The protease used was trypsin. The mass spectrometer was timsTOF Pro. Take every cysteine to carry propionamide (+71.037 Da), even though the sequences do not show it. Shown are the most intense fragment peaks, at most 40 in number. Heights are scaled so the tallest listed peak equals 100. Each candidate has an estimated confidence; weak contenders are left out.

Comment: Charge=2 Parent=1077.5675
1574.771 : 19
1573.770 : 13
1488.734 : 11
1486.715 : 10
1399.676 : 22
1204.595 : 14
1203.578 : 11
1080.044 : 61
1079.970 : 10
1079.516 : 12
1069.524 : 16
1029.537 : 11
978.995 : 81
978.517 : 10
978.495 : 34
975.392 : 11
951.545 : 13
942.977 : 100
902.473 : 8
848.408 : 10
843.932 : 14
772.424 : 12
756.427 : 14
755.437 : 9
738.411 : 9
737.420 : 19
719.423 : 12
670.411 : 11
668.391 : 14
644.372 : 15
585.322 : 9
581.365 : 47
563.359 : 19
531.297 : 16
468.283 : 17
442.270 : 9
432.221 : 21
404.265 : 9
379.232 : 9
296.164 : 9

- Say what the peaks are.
  y4 at 432.221; y5 +V at 531.297; y6 +L at 644.372; y7 +Q at 772.424; y9 +QE at 1029.537; y10 +C at 1203.578; y12 +PV at 1399.676; y13 +S at 1486.715; y14 +S at 1573.770; y15^2+ +I at 843.932; y17^2+ +PT at 942.977; y18^2+ +A at 978.495; b5 at 468.283; b6 +I at 581.365; b7 +S at 668.391; b8 +S at 755.437; b10 +PV at 951.545; b6-18 at 563.359; b8-18 at 737.420; y14 isotope at 1574.771

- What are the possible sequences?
  - VVAPTISSPVCQEQLVEAGR [near certain, 99%]

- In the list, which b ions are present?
  b5, b6, b7, b8 and b10.

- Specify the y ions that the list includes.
  y4, y5, y6, y7, y9, y10, y12, y13, y14, y15, y17 and y18.

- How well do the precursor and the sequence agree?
  The theoretical m/z is 1077.5648, which gives an error of +2.5 ppm.

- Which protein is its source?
  Talin-1 (TLN1, Q9Y490), residues 722 to 741.